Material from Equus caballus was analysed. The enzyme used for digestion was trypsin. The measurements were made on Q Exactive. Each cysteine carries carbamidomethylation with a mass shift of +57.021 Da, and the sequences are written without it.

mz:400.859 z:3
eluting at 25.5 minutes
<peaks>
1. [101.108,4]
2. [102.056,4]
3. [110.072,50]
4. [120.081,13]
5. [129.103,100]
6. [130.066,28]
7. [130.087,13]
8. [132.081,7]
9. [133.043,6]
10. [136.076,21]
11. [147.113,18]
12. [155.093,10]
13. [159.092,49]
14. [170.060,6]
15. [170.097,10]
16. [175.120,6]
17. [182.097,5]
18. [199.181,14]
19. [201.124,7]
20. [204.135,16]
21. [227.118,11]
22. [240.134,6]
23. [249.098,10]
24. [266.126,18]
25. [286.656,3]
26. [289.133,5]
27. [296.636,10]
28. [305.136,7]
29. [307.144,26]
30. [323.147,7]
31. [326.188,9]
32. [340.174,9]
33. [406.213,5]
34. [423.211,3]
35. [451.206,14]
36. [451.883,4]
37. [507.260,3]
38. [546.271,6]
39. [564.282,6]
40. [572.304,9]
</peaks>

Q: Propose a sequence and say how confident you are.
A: HQGQWGTVCK
Confidence in the match: 99%

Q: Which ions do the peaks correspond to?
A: 101.108 (imm. K), 110.072 (imm. H), 129.103 (y(1)-H2O), 130.087 (y(1)-NH3), 133.043 (imm. C(cam)), 147.113 (y(1)), 159.092 (imm. W), 201.124 (TV internal), 249.098 (b(2)-NH3), 266.126 (b(2)), 289.133 (y(2)-H2O), 305.136 (b(3)-H2O), 307.144 (y(2)), 323.147 (b(3)), 406.213 (y(3)), 423.211 (a(4)), 451.206 (b(4)), 507.260 (y(4)), 546.271 (y(5)-H2O), 564.282 (y(5))

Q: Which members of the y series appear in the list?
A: y1, y2, y3, y4 and y5.

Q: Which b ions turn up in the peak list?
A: b2, b3 and b4.

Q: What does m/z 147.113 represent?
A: The signal at m/z 147.113 corresponds to y(1), namely the last residue (K), charge 1+.